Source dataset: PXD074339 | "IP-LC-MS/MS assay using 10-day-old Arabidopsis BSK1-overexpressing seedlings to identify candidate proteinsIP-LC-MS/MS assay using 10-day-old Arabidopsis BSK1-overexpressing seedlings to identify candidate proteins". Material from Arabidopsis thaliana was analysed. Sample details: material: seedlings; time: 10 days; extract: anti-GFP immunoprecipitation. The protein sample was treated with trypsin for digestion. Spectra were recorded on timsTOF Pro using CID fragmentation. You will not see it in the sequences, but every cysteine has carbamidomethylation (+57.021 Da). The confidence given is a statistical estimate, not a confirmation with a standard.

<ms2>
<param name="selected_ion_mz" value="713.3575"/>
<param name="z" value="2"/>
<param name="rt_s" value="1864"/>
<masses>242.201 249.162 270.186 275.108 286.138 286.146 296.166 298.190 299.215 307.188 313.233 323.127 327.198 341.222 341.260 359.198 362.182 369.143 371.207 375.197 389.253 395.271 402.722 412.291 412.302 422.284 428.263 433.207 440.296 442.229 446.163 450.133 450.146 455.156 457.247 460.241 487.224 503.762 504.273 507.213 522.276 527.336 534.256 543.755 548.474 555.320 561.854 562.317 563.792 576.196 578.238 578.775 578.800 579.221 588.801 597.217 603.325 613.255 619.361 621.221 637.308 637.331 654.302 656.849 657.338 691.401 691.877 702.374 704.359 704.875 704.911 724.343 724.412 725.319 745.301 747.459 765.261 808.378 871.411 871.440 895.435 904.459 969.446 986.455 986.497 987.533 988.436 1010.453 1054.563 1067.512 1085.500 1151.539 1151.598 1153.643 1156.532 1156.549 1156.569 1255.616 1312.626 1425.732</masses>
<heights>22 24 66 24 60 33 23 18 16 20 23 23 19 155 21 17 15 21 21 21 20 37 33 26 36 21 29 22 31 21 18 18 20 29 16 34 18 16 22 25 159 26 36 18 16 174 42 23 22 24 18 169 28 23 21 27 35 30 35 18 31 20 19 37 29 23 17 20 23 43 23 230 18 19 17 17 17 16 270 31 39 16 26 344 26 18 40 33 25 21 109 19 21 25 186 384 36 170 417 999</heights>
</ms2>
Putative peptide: IGVAVDFSDCSKK
Estimated confidence: 0.99
Mods: only the fixed ones
Calculated mass: 1424.6970 Da
Matched intensity: 40%
Backbone bonds with an ion: 10 of 12
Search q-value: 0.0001
Protein: (thale cress) hypothetical protein (At3g17020, A0A384KJY5)
Peak assignments: 1312.63 y12; 871.41 y7; 724.34 y6; 1156.53 y10; 555.32 b6; 1255.62 y11; 578.78 y10++; 522.28 y4; 341.22 b4; 1085.50 y9; 270.19 b3; 534.26 y9-H2O++; 440.30 b5; 637.31 y5; 704.36 precursor-H2O++; 504.27 y4-H2O; 422.28 b5-H2O; 1067.51 y9-H2O; 702.37 b7; 1151.54 b11; 450.13 SDCS internal; 904.46 b9